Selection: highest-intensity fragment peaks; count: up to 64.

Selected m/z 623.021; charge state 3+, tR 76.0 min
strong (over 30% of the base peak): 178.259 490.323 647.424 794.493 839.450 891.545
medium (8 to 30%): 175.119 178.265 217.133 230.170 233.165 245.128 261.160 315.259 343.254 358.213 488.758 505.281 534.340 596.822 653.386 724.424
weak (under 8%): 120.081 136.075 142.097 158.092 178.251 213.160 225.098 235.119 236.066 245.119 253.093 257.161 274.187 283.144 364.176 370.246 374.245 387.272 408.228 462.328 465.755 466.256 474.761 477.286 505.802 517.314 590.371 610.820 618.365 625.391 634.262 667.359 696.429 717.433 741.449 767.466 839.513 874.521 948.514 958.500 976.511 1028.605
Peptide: [+229.1629]-LFYADHPFIFLVR [99%]
Elemental formula: C91[13C]4H136N19[15N]O19
Calculated mass: 1866.0395 Da
Explained intensity: 86%
Bonds covered: 12 of 12
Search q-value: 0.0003
Measured neutral mass: 1866.041 Da
Order not fixed by the main ion series: none
Fragment ions:
mz,ion
120.081,imm. F
136.075,imm. Y
158.092,y1-NH3
175.119,y1
213.160,int(LV)
217.133,int(PF-CO)
225.098,int(DH-CO)
230.170,tag ion
233.165,int(FI-CO)
235.119,int(HP)
245.128,int(PF)
253.093,int(DH)
257.161,y2-NH3
261.160,int(FI)
274.187,y2
315.259,a1
343.254,b1
358.213,int(PFI)
370.246,y3-NH3
374.245,int(IFL)
387.272,y3
408.228,int(FIF)
462.328,a2
488.758,b6(2+)
490.323,b2
505.281,int(PFIF)
517.314,y4-NH3
534.340,y4
610.820,b8(2+)
618.365,int(PFIFL)
625.391,a3
647.424,y5
653.386,b3
667.359,b9(2+)
696.429,a4
717.433,int(PFIFLV)
724.424,b4
794.493,y6
839.450,b5
874.521,y7-NH3
891.545,y7
948.514,a6
958.500,b6-H2O
976.511,b6
1028.605,y8

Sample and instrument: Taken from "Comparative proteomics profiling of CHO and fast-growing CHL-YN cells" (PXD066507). Species sampled: Cricetulus griseus. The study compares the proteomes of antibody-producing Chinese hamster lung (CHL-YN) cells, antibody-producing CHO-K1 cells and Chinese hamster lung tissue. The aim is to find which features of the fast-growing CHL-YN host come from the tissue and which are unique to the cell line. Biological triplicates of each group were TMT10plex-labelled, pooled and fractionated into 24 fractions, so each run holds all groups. Experimental condition: tmt channels: CHO-K1-IgG cells, CHL-YN-IgG cells, lung tissue (triplicates); fraction: 23. Protease for the digest: trypsin. MS2 spectra: HCD, acquired on Orbitrap Fusion Lumos.